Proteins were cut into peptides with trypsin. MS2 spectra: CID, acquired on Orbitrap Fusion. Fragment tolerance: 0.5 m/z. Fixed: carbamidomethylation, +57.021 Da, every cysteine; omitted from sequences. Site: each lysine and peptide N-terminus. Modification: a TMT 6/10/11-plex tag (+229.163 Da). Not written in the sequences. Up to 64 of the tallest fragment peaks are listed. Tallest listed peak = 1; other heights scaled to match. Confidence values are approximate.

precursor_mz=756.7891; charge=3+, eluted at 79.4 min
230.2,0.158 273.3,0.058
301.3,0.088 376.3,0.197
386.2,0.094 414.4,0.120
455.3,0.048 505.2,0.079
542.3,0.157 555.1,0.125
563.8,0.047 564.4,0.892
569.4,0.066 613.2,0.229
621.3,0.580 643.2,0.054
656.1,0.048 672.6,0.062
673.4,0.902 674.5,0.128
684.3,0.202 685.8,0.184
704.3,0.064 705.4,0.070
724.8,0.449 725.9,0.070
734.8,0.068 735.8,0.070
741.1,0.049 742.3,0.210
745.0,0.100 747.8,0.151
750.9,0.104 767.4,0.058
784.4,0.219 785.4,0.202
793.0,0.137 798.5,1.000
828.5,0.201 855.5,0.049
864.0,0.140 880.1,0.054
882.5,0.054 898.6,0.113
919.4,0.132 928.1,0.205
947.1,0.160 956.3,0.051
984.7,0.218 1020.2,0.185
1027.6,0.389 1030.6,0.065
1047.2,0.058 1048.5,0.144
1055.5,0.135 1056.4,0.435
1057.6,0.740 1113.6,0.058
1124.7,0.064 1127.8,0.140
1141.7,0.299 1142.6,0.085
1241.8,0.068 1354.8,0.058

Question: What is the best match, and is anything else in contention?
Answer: ALQAATLENPKPAEK
ID confidence: 0.99

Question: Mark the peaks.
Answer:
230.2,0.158[n/a] 273.3,0.058[a1]
301.3,0.088[b1] 376.3,0.197[y1]
386.2,0.094[a2] 414.4,0.120[b2]
455.3,0.048[n/a] 505.2,0.079[n/a]
542.3,0.157[b3] 555.1,0.125[n/a]
563.8,0.047[n/a] 564.4,0.892[y6^2+]
569.4,0.066[n/a] 613.2,0.229[n/a]
621.3,0.580[y7^2+] 643.2,0.054[n/a]
656.1,0.048[n/a] 672.6,0.062[n/a]
673.4,0.902[y4] 674.5,0.128[y4 isotope]
684.3,0.202[b5] 685.8,0.184[y8^2+]
704.3,0.064[n/a] 705.4,0.070[n/a]
724.8,0.449[n/a] 725.9,0.070[n/a]
734.8,0.068[n/a] 735.8,0.070[n/a]
741.1,0.049[n/a] 742.3,0.210[y9^2+]
745.0,0.100[n/a] 747.8,0.151[n/a]
750.9,0.104[parent-H2O^3+] 767.4,0.058[b6-H2O]
784.4,0.219[n/a] 785.4,0.202[n/a]
793.0,0.137[y10^2+] 798.5,1.000[b11^2+]
828.5,0.201[y11^2+] 855.5,0.049[n/a]
864.0,0.140[y12^2+] 880.1,0.054[n/a]
882.5,0.054[b13^2+] 898.6,0.113[b7]
919.4,0.132[n/a] 928.1,0.205[y13^2+]
947.1,0.160[b14^2+] 956.3,0.051[n/a]
984.7,0.218[y14^2+] 1020.2,0.185[n/a]
1027.6,0.389[b8] 1030.6,0.065[y5]
1047.2,0.058[n/a] 1048.5,0.144[n/a]
1055.5,0.135[n/a] 1056.4,0.435[n/a]
1057.6,0.740[n/a] 1113.6,0.058[n/a]
1124.7,0.064[b9-NH3] 1127.8,0.140[y6]
1141.7,0.299[b9] 1142.6,0.085[b9 isotope]
1241.8,0.068[y7] 1354.8,0.058[n/a]

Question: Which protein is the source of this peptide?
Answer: RNA-binding protein 34 (PAPYR_7736, A0ABQ8UFL6), residues 16 to 30.

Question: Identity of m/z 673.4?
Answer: The peak at m/z 673.4 is y4: the last 4 residues (PAEK), charge 1+.

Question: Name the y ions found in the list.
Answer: y1, y4, y5, y6, y7, y8, y9, y10, y11, y12, y13 and y14.